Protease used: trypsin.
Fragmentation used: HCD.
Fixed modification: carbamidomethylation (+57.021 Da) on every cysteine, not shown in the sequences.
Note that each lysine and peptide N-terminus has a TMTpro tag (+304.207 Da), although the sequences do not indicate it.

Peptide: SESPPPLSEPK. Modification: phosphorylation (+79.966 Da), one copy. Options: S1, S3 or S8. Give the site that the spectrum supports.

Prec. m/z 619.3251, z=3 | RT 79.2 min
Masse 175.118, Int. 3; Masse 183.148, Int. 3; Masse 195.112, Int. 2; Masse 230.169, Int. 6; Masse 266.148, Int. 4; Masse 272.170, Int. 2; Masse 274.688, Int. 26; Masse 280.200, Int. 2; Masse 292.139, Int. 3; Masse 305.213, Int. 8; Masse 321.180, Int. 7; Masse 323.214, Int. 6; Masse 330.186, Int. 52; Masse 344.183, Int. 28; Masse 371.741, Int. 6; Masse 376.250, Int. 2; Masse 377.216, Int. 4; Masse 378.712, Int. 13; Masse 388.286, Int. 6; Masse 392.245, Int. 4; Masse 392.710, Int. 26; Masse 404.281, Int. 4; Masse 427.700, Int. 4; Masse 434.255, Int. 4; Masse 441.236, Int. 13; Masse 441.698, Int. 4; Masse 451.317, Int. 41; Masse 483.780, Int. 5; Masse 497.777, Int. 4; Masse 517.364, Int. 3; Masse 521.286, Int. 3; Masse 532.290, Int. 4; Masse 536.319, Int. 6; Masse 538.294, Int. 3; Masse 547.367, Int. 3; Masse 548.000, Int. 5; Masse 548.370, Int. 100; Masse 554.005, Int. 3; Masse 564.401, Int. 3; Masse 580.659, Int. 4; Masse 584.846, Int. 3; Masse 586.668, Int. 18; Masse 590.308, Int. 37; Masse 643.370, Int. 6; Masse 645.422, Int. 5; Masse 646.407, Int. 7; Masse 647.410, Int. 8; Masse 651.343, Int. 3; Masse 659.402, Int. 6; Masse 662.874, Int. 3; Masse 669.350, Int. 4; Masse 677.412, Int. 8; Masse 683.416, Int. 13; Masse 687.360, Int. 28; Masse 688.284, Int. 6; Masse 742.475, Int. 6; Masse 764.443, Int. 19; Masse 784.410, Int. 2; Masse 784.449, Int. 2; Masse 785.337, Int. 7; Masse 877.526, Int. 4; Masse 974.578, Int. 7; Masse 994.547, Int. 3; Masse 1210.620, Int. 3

What is seen for b1 at 392.245 and b2 at 521.286 fits S3 and does not fit S1. The ion evidence from y4 at 764.443, b4 at 785.337 and y6 at 974.578 matches a modified S3 and not a modification on S8. Result: site S3, SES(+79.97)PPPLSEPK.

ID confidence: 99%
Fragment annotation: internal-PP (195.112), y2²⁺ (274.688), intact tag (305.213), b1 (392.245), y1 (451.317), b2 (521.286), y7²⁺ (536.319), y2 (548.370), y8²⁺ (584.846), precursor-H3PO4³⁺ (586.668), b3-H3PO4 (590.308), y3-H2O (659.402), y3 (677.412), b4-H3PO4 (687.360), b3 (688.284), y4 (764.443), b5-H3PO4 (784.410), b4 (785.337), y5 (877.526), y6 (974.578), b7-H3PO4 (994.547), b9-H3PO4 (1210.620)